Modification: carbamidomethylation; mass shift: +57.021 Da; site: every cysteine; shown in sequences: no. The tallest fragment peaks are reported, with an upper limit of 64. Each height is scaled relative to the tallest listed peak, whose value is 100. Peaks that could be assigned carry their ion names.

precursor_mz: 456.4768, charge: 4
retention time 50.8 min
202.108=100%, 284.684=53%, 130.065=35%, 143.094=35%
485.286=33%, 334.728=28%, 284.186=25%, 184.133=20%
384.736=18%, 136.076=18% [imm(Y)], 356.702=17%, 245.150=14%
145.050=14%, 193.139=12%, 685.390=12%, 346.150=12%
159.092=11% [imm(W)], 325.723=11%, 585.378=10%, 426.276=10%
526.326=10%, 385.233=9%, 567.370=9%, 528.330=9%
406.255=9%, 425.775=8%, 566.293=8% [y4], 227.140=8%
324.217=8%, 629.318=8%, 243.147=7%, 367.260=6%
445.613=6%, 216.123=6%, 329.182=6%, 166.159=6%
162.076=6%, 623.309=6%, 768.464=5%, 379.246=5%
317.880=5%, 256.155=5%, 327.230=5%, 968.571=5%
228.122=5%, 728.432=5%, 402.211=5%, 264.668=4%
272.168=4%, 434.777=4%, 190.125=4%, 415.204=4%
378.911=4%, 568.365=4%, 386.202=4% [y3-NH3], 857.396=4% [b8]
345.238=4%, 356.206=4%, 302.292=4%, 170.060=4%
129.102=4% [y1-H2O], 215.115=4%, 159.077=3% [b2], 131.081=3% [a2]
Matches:
1) ASGNIHNYLTWYQQK (60%)

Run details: The sample was taken from Mus musculus. Proteolysis: trypsin. These are HCD spectra acquired on Q Exactive HF.